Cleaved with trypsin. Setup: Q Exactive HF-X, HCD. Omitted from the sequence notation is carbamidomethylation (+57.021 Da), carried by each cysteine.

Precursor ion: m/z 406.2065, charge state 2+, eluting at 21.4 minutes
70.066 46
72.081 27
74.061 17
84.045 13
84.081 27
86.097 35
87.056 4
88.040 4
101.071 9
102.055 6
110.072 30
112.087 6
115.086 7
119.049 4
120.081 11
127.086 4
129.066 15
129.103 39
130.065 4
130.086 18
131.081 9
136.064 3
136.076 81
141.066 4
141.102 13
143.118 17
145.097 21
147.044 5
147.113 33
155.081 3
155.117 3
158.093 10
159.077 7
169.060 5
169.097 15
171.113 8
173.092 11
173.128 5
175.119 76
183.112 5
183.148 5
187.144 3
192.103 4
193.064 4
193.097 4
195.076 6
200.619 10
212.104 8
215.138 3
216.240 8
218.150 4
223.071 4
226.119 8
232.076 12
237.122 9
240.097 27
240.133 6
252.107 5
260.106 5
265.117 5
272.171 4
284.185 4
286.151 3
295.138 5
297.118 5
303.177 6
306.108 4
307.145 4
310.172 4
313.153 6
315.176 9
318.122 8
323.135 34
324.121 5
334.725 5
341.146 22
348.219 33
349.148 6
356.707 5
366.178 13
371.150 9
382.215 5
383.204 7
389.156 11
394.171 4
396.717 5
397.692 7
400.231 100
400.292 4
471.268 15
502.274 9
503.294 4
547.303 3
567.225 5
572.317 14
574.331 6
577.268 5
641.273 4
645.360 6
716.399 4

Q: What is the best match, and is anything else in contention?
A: [-17.0265]-QQTAPQR
Probability correct: 99%

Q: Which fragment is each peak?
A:
- P immonium, 70.066
- T immonium, 74.061
- a1, 84.045
- Q immonium, 101.071
- R-NH3 immonium, 112.087
- y1-NH3, 158.093
- y1, 175.119
- a2, 212.104
- b2-NH3, 223.071
- b2, 240.097
- y2-NH3, 286.151
- y2, 303.177
- a3, 313.153
- b3-H2O, 323.135
- b3-NH3, 324.121
- b3, 341.146
- y3-NH3, 383.204
- b4-H2O, 394.171
- p-NH3²⁺, 397.692
- y3, 400.231
- y4, 471.268
- y5, 572.317

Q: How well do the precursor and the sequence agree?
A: A theoretical m/z of 406.2065 puts the error at 0.0 ppm.